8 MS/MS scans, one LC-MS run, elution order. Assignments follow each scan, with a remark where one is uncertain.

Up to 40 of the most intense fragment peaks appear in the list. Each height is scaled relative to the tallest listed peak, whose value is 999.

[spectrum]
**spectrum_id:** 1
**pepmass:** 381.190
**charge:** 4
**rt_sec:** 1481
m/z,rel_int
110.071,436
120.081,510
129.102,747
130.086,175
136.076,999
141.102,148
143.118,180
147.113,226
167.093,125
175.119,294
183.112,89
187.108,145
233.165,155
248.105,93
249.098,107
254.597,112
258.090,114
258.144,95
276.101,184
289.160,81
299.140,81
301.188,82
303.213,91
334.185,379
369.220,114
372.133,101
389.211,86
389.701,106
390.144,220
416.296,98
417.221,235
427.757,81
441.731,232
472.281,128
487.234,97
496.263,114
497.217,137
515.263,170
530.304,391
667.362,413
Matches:
#1 (carb)-MTNYDVEHTIKK - possible, 40%
Fragment annotation:
110.071: immonium H
129.102: y1-H2O
130.086: y1-NH3
136.076: immonium Y
147.113: y1
248.105: a2
258.090: b2-H2O
276.101: b2
369.220: y6-H2O++
372.133: b3-H2O
390.144: b3
427.757: y7++

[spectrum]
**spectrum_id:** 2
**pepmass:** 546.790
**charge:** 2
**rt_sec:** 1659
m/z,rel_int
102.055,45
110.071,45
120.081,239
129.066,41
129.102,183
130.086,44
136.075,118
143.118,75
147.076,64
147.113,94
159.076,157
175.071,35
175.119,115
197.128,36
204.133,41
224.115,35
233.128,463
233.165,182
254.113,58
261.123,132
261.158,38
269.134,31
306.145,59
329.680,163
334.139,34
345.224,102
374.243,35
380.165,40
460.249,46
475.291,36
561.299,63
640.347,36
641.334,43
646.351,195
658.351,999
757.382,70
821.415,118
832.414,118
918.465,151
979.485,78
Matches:
#1 IFE(cam)GNTNIK - likely, 75%
Fragment annotation:
120.081: immonium F
129.102: y1-H2O
130.086: y1-NH3
147.113: y1
233.165: a2
261.158: b2
374.243: y3
475.291: y4
646.351: y6
832.414: y7
979.485: y8

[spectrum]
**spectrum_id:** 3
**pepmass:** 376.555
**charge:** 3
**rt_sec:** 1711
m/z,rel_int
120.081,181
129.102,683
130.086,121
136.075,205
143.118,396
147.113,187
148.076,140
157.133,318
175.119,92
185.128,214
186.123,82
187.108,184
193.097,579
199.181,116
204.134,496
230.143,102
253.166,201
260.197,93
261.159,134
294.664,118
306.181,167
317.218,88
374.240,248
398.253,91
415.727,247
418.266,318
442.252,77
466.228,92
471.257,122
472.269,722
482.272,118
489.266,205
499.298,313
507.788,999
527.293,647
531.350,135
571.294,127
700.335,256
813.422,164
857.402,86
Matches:
#1 IALLEE(cam)ARR - unlikely, 25%
Fragment annotation:
157.133: a2
175.119: y1
185.128: b2
294.664: y4++
415.727: y6++
472.269: y7++
507.788: y8++
571.294: y4-NH3
700.335: y5-NH3
813.422: y6-NH3

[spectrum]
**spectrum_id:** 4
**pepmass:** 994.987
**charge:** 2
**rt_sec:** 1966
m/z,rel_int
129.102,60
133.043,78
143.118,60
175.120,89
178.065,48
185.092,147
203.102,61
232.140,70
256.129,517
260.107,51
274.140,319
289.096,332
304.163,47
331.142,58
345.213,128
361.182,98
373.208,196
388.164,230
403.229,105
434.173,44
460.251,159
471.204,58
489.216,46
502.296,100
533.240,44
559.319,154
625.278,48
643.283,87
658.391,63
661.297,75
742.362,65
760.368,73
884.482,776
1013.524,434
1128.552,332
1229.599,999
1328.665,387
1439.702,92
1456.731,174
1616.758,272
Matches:
#1 TTAVC(cam)QVTDEPEVVVE(cam)R - likely, 70%
Fragment annotation:
133.043: immonium C(cam)
175.120: y1
185.092: b2-H2O
203.102: b2
256.129: b3-H2O
260.107: internal VC(cam)
274.140: b3
289.096: internal C(cam)Q
331.142: internal AVC(cam)
345.213: a4
361.182: y2
373.208: b4
388.164: internal VC(cam)Q
460.251: y3
489.216: internal C(cam)QVT
533.240: b5
559.319: y4
643.283: b6-H2O
658.391: y5
661.297: b6
760.368: b7
884.482: y7
1013.524: y8
1128.552: y9
1229.599: y10
1328.665: y11
1439.702: y12-NH3
1456.731: y12
1616.758: y13

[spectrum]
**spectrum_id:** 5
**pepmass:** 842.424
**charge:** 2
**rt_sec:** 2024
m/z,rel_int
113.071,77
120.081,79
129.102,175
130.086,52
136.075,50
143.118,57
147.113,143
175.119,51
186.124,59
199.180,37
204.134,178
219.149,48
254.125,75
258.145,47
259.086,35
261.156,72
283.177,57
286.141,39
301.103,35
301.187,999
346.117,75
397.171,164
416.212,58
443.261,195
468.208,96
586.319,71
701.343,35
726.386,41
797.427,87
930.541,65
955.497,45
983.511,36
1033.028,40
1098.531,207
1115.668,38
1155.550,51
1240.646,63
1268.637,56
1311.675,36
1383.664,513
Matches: unknown

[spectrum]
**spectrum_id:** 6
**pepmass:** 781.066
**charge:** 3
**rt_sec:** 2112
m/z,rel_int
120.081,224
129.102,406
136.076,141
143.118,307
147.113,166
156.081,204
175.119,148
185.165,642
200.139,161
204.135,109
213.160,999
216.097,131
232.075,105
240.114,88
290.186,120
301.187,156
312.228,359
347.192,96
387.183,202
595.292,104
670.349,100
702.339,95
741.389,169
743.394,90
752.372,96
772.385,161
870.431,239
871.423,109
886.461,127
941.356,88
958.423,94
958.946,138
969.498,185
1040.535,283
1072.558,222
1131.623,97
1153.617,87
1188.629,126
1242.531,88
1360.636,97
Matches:
#1 VLVIGM(ox)GNS(fo)GTDIAVEASHVAEK - possible, 45%
#2 VLVIGM(ox)GNSGT(fo)DIAVEASHVAEK - possible, 40%
Localization is not certain.
Fragment annotation, taking the likeliest candidate:
129.102: y1-H2O
147.113: y1
185.165: a2
213.160: b2
312.228: b3
347.192: y3
670.349: y6
741.389: y7
870.431: y8
969.498: y9
1040.535: y10
1153.617: y11

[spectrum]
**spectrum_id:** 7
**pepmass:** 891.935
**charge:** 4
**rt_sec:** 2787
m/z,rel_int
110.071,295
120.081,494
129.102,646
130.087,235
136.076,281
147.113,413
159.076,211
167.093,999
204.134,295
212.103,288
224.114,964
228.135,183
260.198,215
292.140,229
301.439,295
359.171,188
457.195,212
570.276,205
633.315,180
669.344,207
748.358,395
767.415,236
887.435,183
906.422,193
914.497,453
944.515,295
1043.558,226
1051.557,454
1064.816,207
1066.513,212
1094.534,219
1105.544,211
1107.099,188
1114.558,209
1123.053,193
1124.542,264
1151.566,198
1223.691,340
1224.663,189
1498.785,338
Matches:
#1 AAAGASAMFAGLQDLGVAN(deam)GEDLKETLTNC(cam)TEPLK - unlikely, 25%
#2 AAAGASAMFAGLQDLGVANGEDLKETLTNC(cam)TEPLK at M+1 - unlikely, 10%
#3 AAAGASAMFAGLQDLGVANGEDLKETLTN(deam)C(cam)TEPLK - unlikely, 10%
Fragment annotation, taking the likeliest candidate:
120.081: immonium F
129.102: y1-H2O
130.087: y1-NH3
147.113: y1
260.198: y2
887.435: prec-H2O++++
906.422: b11

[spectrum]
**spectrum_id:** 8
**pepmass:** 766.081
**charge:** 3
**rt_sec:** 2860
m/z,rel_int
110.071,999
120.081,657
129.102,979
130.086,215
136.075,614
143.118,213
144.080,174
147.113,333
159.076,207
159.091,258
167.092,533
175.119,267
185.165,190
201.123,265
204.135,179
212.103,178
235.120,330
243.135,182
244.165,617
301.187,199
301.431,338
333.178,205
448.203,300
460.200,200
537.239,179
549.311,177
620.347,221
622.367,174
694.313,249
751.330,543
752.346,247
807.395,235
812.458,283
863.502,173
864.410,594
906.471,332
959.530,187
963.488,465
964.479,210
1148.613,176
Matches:
#1 H(cam)DQVVDIVLEDLAAVHQIPK - unlikely, 20%
#2 HD(cam)QVVDIVLEDLAAVHQIPK - unlikely, 15%
#3 (cam)-HDQVVDIVLEDLAAVHQIPK - unlikely, 5%
Localization is not certain.
Fragment annotation, taking the likeliest candidate:
110.071: immonium H
129.102: y1-H2O
130.086: y1-NH3
147.113: y1
167.092: a1
244.165: y2
537.239: b4
622.367: y5
751.330: b6
863.502: y8
864.410: b7
906.471: b16++
963.488: b8
1148.613: prec++

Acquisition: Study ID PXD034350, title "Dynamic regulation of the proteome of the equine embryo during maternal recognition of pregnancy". Sample origin: Equus caballus. The sample: material: embryo (conceptus). The digestion used trypsin. Run on Q Exactive HF, fragmented with HCD.